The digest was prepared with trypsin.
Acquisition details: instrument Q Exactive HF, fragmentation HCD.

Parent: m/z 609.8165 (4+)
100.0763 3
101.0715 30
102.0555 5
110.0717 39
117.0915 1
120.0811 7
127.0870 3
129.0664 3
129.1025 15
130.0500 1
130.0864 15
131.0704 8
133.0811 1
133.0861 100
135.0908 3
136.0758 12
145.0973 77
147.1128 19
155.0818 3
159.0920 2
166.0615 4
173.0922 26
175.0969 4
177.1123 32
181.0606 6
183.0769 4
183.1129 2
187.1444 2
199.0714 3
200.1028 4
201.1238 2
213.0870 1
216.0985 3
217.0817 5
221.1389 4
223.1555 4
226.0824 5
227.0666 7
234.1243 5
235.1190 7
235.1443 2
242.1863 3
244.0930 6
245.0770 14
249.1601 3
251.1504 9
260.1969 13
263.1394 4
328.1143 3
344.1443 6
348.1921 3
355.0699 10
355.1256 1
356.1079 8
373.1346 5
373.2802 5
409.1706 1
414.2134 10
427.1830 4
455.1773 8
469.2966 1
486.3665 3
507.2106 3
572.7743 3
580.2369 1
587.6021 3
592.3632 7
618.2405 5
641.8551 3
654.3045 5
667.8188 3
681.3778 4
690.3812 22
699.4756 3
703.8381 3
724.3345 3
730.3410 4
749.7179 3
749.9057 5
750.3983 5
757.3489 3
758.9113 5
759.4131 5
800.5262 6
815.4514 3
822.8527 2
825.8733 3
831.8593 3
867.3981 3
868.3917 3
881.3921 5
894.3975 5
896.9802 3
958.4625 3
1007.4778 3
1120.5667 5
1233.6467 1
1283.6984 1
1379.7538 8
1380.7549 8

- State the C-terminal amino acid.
  Lysine, symbol K.

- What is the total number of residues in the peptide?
  It has 21 residues.

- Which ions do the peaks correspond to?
  147.1128	y1
260.1969	y2
373.2802	y3
187.1444	y3^2
486.3665	y4
699.4756	y6
800.5262	y7
469.2966	y8^2
641.8551	y11^2
1379.7538	y12
690.3812	y12^2
758.9113	y13^2
815.4514	y14^2
896.9802	y15^2
173.0922	b2
129.1025	y1-H2O
130.0864	y1-NH3
242.1863	y2-H2O
681.3778	y12-H2O^2
749.9057	y13-H2O^2
750.3983	y13-NH3^2
155.0818	b2-H2O
145.0973	a2
344.1443	internal DEV
355.1256	internal QDE-H2O
373.1346	internal QDE
414.2134	internal YLH
507.2106	internal DEVY
580.2369	internal PSEEH
101.0715	imm(Q)
102.0555	imm(E)
110.0717	imm(H)
136.0758	imm(Y)
759.4131	y13^2 13C
1380.7549	y12 13C

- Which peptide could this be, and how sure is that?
  TAQDEVYLHPSEEHTNVLLLK
Posterior probability: 99%

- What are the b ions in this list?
  b2.